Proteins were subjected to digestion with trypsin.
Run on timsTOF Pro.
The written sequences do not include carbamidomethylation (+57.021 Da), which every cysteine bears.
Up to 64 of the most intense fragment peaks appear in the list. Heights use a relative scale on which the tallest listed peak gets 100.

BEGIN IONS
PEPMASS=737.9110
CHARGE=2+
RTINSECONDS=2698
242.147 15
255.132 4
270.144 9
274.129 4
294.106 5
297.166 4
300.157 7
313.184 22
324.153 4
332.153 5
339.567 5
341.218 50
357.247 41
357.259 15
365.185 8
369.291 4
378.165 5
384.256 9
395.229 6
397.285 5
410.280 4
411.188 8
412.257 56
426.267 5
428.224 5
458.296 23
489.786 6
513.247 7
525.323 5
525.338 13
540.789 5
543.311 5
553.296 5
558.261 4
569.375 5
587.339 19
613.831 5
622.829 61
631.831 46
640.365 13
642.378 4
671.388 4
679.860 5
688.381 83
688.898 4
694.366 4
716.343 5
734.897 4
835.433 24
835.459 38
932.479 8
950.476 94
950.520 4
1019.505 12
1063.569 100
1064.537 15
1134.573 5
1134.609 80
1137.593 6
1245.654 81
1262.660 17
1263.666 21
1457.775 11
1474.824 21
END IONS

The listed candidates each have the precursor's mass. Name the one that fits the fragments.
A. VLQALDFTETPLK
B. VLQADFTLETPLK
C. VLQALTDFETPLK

The answer is A. Matching the b and y ions to the spectrum gives 14 for A, 10 for B and 12 for C.

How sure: very likely
Close rivals: VLQAIDFTETPLK	long shot
What each peak is, taking the likeliest candidate: 300.157 (int ALD), 313.184 (int LQA), 341.218 (b3), 357.247 (y3), 378.165 (int FTE), 395.229 (b4-NH3), 412.257 (b4), 426.267 (int LQAL), 458.296 (y4), 525.338 (b5), 587.339 (y5), 622.829 (y11-H2O++), 631.831 (y11++), 640.365 (b6), 679.860 (y12-NH3++), 688.381 (y6), 835.459 (y7), 932.479 (y8-H2O), 950.476 (y8), 1063.569 (y9), 1134.609 (y10), 1245.654 (y11-NH3), 1262.660 (y11), 1263.666 (y11 isotope)